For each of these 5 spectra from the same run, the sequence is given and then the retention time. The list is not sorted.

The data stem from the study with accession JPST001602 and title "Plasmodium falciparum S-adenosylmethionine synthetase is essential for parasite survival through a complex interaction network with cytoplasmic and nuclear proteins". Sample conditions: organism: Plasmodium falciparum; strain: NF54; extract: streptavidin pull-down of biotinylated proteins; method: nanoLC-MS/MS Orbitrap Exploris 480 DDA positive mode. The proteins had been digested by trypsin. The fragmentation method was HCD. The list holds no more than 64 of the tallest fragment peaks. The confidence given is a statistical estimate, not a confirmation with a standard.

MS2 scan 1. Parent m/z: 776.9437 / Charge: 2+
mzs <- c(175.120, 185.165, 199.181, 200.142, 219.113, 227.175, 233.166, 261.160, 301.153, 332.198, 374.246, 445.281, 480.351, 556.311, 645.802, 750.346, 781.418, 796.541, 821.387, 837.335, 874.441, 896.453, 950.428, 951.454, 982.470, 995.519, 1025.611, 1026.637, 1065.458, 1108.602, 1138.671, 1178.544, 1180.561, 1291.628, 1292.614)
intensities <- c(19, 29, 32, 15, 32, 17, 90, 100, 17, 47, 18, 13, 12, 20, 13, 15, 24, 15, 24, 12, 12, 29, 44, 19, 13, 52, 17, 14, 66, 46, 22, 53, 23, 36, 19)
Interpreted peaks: 175.12: y1, 219.11: b2, 332.20: b3, 445.28: b4, 781.42: y7, 896.45: y8, 995.52: y9, 1108.60: y10
Best match: FALLIVDSATALYR
Conf.: 99%
Looks chimeric with: LFILDEADEMLSR [z=2] - 261.16: b2, 374.25: b3, 750.35: y6, 821.39: y7, 950.43: y8, 1065.46: y9, 1178.54: y10, 1291.63: y11
Eluted at 42.8 min

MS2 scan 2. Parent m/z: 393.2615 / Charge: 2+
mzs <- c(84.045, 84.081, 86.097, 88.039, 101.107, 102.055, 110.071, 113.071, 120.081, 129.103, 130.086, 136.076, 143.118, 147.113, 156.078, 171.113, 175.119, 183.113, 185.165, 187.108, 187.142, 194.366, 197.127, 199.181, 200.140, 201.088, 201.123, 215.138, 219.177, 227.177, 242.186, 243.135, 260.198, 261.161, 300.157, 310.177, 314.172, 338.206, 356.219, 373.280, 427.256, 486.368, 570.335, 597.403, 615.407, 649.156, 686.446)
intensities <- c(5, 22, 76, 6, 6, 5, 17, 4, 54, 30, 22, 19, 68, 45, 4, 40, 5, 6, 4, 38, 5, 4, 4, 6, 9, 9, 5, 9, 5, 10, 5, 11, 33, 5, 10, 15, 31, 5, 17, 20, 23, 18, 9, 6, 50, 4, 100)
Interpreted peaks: 84.05: imm E-H2O, 84.08: imm K-NH3, 86.10: imm L/I, 101.11: imm K, 102.06: imm E, 129.10: y1-H2O, 130.09: y1-NH3, 143.12: a2, 147.11: y1, 171.11: b2, 199.18: internal IL-CO, 201.09: internal AE, 215.14: internal EI-CO, 227.18: internal IL, 242.19: y2-H2O, 243.14: internal EI, 260.20: y2, 300.16: b3, 314.17: internal AEI, 338.21: internal EIL-H2O, 356.22: internal EIL, 373.28: y3, 427.26: internal AEIL, 486.37: y4, 597.40: y5-H2O, 615.41: y5, 686.45: y6
Best match: VAEILLK
Conf.: 98%
Eluted at 26.8 min

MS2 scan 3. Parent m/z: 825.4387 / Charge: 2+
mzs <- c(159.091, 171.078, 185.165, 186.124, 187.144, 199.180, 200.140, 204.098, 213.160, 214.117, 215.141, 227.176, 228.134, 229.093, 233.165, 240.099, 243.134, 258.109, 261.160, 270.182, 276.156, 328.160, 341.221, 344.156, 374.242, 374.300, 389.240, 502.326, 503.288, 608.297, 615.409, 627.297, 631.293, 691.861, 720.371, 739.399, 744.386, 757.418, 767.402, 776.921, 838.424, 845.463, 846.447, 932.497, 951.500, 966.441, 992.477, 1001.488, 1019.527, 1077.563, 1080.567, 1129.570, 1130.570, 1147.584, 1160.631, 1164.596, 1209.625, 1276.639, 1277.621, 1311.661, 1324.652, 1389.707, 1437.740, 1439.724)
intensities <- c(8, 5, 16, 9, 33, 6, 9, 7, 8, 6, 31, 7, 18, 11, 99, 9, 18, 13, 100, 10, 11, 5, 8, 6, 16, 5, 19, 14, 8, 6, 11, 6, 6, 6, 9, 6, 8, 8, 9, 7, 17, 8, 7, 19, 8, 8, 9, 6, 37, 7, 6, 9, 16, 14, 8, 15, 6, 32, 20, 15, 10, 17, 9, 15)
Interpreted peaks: 199.18: internal LL-CO, 215.14: internal IE-CO, 227.18: internal LL, 233.17: a2, 240.10: internal EQ-H2O, 243.13: internal IE, 258.11: internal EQ, 261.16: b2, 276.16: y2, 374.24: b3, 389.24: y3, 502.33: y4, 503.29: b4, 615.41: y5, 845.46: y7, 932.50: y8, 1019.53: y9, 1129.57: y10-H2O, 1130.57: y10-NH3, 1147.58: y10, 1276.64: y11, 1389.71: y12
Best match: IFIEQSSDDLLLEK
Conf.: 99%
Eluted at 34.1 min

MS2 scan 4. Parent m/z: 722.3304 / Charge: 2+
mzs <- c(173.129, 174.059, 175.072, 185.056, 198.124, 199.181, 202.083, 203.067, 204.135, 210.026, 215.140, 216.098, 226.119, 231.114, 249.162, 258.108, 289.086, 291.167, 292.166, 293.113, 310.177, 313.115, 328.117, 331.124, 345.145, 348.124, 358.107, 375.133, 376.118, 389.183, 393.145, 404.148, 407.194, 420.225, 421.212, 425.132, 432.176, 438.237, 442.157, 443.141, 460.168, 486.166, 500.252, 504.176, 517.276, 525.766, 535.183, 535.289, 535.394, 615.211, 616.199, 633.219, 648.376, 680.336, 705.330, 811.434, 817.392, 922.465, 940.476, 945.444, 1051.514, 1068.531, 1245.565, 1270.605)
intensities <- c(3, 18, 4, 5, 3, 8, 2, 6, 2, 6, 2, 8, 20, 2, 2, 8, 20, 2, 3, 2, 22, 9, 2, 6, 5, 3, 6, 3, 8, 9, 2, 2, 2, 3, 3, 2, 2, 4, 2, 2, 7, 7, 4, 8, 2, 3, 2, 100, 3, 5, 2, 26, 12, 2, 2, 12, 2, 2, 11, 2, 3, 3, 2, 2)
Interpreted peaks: 174.06: b1, 175.07: internal DS-CO, 185.06: internal DS-H2O, 198.12: internal PQ-CO, 203.07: internal DS, 216.10: internal SQ, 226.12: internal PQ, 258.11: internal QE, 289.09: b2, 292.17: y2-H2O, 293.11: internal EY, 310.18: y2, 313.12: internal DSQ-H2O, 331.12: internal DSQ, 348.12: a3, 358.11: b3-H2O, 376.12: b3, 389.18: internal PQY, 420.23: y3-H2O, 421.21: y3-NH3, 438.24: y3, 460.17: internal DSQE, 486.17: b4-H2O, 504.18: b4, 517.28: y4-H2O, 525.77: y8-H2O 2+, 535.29: y4, 615.21: b5-H2O, 616.20: b5-NH3, 633.22: b5, 648.38: y5, 811.43: y6, 922.47: y7-H2O, 940.48: y7, 1051.51: y8-NH3, 1068.53: y8, 1270.61: y10
Best match: [+42.0106]-MDSQEYIPQYK
Conf.: 99%
Eluted at 29.4 min

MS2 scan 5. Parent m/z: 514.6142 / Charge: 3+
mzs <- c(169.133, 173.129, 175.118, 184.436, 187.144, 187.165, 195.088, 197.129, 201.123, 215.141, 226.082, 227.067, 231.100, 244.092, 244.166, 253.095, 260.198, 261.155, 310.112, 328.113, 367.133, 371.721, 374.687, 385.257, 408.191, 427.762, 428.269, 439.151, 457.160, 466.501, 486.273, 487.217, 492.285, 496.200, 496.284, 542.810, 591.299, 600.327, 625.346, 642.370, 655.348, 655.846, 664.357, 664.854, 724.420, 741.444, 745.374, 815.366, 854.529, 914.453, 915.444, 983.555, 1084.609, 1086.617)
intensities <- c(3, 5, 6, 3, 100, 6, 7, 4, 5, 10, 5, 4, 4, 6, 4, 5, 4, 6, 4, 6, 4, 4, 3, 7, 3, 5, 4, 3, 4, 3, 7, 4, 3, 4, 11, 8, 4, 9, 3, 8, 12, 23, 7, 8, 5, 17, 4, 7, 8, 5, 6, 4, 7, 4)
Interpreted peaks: 187.14: a2, 197.13: b2-H2O, 215.14: b2, 231.10: internal TE, 244.09: internal QD, 261.16: y2, 427.76: y7 2+, 486.27: y4, 492.29: y8 2+, 542.81: y9 2+, 600.33: y10 2+, 625.35: y5-NH3, 642.37: y5, 655.35: y11-H2O 2+, 655.85: y11-NH3 2+, 664.36: y11 2+, 664.85: y11 2+ isotope, 724.42: y6-NH3, 741.44: y6, 854.53: y7, 983.56: y8, 1084.61: y9
Best match: TLQDTEIVRPQNK
Conf.: 99%
Eluted at 19.7 min